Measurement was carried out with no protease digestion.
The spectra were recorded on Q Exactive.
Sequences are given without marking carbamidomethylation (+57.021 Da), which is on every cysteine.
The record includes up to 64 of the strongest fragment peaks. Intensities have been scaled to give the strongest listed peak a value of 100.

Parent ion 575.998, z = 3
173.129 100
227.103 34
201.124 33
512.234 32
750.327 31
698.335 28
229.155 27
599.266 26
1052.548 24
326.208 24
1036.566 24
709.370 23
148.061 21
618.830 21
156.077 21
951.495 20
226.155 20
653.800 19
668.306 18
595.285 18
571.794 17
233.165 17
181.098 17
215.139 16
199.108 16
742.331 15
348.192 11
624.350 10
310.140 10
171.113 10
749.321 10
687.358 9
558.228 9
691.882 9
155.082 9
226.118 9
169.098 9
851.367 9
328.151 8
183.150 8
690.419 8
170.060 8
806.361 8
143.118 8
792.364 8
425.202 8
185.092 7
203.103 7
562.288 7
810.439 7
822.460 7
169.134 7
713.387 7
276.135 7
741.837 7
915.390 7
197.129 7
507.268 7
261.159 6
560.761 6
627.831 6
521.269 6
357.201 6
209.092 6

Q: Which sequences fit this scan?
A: SLFLKTPKIVSSKDY
Confidence: 99%

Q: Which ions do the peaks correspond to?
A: 173.129 a2, 201.124 b2, 348.192 b3, 425.202 y3, 512.234 y4, 599.266 y5, 624.350 y11-H2O²⁺, 690.419 b6, 698.335 y6, 1036.566 y9